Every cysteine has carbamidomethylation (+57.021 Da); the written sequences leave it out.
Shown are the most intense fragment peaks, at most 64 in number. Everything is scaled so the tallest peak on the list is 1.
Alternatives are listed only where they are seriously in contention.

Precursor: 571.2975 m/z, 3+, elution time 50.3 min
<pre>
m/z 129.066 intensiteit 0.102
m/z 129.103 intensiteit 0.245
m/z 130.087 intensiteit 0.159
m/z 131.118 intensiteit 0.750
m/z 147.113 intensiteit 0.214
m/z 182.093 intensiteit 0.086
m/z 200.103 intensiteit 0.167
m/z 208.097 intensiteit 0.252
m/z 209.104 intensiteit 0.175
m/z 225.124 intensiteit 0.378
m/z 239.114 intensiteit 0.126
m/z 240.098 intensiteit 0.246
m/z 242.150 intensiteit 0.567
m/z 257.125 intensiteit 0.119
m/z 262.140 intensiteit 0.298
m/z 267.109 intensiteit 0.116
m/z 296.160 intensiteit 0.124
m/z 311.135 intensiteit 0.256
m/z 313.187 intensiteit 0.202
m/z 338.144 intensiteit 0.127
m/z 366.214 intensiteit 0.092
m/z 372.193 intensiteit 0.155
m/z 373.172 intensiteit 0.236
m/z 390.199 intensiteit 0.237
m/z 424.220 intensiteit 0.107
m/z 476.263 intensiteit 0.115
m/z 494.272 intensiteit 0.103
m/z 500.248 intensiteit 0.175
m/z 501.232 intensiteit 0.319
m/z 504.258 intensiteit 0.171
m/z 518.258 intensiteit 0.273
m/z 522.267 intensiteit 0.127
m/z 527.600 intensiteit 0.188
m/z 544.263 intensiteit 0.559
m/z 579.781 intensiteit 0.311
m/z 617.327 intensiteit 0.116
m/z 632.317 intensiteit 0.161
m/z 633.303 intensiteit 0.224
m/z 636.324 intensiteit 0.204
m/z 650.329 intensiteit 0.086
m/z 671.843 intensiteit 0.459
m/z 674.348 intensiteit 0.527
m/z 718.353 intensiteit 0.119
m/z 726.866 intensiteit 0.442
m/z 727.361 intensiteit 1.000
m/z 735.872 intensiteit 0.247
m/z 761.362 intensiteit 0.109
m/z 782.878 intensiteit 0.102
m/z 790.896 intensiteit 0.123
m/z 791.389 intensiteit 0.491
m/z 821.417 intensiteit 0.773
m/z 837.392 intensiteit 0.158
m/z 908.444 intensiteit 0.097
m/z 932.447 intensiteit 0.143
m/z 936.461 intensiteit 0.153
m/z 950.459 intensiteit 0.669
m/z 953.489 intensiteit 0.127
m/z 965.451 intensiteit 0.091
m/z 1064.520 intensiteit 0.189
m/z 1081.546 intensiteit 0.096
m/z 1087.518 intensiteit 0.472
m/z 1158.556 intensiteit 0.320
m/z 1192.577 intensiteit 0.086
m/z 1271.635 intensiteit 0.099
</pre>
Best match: LQQALAHEFGVQQDK
Chance of being right: 0.99
Precursor error: +1.0 ppm
Share of listed intensity explained: 71%
Bond coverage: 13 of 14
Source protein: Malate dehydrogenase (mdh, D8DU30)
Location: 156-170
Organism: Segatella baroniae
Measured neutral mass: 1710.871 Da
Residues whose order the peaks leave open: L1-Q2
What each peak is: y13-NH3^2 at 727.361; y7 at 821.417; y8 at 950.459; b2 at 242.150; y9^2 at 544.263; y6 at 674.348; y14-NH3^2 at 791.389; y9 at 1087.518; y12^2 at 671.843; y13-H2O^2 at 726.866; b2-NH3 at 225.124; y10 at 1158.556; y4-NH3 at 501.232; y10^2 at 579.781; y2 at 262.140; y4 at 518.258; y13^2 at 735.872; y1-H2O at 129.103; y3 at 390.199; y3-NH3 at 373.172; y1 at 147.113; y11^2 at 636.324; int. QAL at 313.187; int. AH at 209.104; y4-H2O at 500.248; int. QA at 200.103; y1-NH3 at 130.087; y8-H2O at 932.447; int. AHE at 338.144; int. HE-CO at 239.114; y14-H2O^2 at 790.896; int. QQ at 257.125; int. HE at 267.109; y5 at 617.327; b4-NH3 at 424.220; y11 at 1271.635

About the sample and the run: The material is from Segatella baroniae B14. Digestion was done with trypsin. Instrument used: Q Exactive HF. Fragmentation used: HCD.